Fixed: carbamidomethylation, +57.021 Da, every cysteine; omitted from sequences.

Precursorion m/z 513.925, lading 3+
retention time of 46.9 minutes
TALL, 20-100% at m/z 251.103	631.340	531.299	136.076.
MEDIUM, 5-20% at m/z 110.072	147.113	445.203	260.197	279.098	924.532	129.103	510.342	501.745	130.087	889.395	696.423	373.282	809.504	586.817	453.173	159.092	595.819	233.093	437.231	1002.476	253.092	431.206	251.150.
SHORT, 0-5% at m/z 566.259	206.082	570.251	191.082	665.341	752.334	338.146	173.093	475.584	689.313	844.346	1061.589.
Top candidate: DYAEHDLWHIIK
Confidence: confident, 99%
PTMs: none | Calculated monoisotopic mass: 1538.7518 Da | Intensity explained: 81% | Precursor neutral mass: 1538.753 Da | Order taken from the database: none
Annotation: 251.103 a2, 631.340 y10(2+), 531.299 y8(2+), 136.076 imm(Y), 110.072 imm(H), 147.113 y1, 260.197 y2, 279.098 b2, 924.532 y7, 129.103 y1-H2O, 510.342 y4, 130.087 y1-NH3, 696.423 y5, 373.282 y3, 809.504 y6, 586.817 y9-H2O(2+), 453.173 internal-AEHD, 159.092 imm(W), 595.819 y9(2+), 437.231 internal-LWH, 253.092 internal-HD, 251.150 internal-HI, 338.146 internal-AEH, 475.584 y11(3+), 844.346 b7, 1061.589 y8

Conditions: The biological source of the sample is Homo sapiens. The fragmentation method was HCD.